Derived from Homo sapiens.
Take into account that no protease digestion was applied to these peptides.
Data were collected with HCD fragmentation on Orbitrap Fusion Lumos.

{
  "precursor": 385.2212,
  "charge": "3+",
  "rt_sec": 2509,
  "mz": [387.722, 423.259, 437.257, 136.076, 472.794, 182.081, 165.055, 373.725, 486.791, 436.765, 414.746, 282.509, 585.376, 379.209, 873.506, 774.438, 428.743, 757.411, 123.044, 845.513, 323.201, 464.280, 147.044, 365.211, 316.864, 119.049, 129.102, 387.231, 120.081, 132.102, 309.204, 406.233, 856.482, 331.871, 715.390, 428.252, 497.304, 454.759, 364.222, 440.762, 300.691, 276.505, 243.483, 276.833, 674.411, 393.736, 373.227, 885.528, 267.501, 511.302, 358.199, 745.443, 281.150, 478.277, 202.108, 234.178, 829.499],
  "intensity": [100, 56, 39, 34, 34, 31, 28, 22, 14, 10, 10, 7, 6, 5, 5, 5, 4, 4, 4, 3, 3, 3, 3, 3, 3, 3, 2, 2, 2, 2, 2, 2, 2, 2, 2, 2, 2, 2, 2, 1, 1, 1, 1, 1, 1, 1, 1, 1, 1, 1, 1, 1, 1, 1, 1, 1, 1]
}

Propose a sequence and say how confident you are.
  RKRGFEVVY (confidence 0.99)

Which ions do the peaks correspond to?
182.081 (y1); 281.150 (y2); 323.201 (b5²⁺); 774.438 (b6); 387.722 (b6²⁺); 873.506 (b7); 437.257 (b7²⁺); 486.791 (b8²⁺); 757.411 (b6-NH3); 379.209 (b6-NH3²⁺); 856.482 (b7-NH3); 428.252 (b7-H2O²⁺); 428.743 (b7-NH3²⁺); 478.277 (b8-NH3²⁺); 845.513 (a7); 120.081 (imm F); 136.076 (imm Y)

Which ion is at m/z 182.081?
Ion y1 is the peak at m/z 182.081: the last residue (Y), charge 1+.